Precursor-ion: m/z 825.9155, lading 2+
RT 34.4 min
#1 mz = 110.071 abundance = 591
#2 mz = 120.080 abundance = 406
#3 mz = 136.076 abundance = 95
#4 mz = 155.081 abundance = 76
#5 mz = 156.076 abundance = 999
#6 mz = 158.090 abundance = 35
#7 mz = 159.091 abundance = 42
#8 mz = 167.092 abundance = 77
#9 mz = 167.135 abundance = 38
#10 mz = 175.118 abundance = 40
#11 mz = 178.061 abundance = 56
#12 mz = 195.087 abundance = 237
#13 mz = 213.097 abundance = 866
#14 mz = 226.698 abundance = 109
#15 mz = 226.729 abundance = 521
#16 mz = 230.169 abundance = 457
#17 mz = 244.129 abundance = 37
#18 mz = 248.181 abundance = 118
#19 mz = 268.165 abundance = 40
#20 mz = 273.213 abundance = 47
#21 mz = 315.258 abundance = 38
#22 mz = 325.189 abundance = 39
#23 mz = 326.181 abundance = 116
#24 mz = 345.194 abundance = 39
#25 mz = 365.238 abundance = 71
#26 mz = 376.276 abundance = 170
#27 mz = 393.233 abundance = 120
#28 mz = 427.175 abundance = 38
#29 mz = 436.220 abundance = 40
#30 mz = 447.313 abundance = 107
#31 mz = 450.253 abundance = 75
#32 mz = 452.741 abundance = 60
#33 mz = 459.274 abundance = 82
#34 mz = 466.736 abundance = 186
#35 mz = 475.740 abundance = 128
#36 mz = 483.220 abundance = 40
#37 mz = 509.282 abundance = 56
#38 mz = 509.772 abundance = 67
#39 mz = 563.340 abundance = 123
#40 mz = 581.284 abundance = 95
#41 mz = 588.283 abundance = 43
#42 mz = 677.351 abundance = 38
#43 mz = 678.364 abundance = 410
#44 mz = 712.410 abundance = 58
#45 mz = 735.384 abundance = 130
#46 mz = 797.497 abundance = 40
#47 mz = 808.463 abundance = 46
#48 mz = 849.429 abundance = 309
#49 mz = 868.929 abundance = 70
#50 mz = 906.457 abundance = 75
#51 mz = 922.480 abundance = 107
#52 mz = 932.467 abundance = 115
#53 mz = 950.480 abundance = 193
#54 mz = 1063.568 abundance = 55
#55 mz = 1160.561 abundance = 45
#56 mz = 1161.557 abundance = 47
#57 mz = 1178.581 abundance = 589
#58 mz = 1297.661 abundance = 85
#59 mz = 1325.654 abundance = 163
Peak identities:
y1: 156.076
y2: 213.097
immonium H: 110.071
b9: 1178.581
cleaved tag: 230.169
b4: 678.364
immonium F: 120.080
b6: 849.429
y2-H2O: 195.087
b7: 950.480
b10: 1325.654
b5: 735.384
b3: 563.340
b1: 393.233
y3: 326.181
b7-H2O: 932.467
a7: 922.480
immonium Y: 136.076
a10: 1297.661
b2: 450.253
a1: 365.238
b8: 1063.568
b9-NH3: 1161.557
b9-H2O: 1160.561
y5: 588.283
Sequence: (+229.16)-YGLDGNTIDFIGH
Conf.: 0.99
Modifications: a TMT 6/10/11-plex tag on the N-terminus
Theoretical neutral mass: 1649.8252 Da
Bond coverage: 12 of 12
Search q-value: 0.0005
Protein match: Guanosine nucleotide diphosphate dissociation inhibitor 2 (GDI2, O24653)
Peptide ends: one end was not made by the enzyme
Residues the ladder does not order: none

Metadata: Organism(s): Arabidopsis thaliana. Conditions of this sample: material: whole seedlings. Protein cleavage by trypsin. Precursors were fragmented using HCD; instrument: Q Exactive.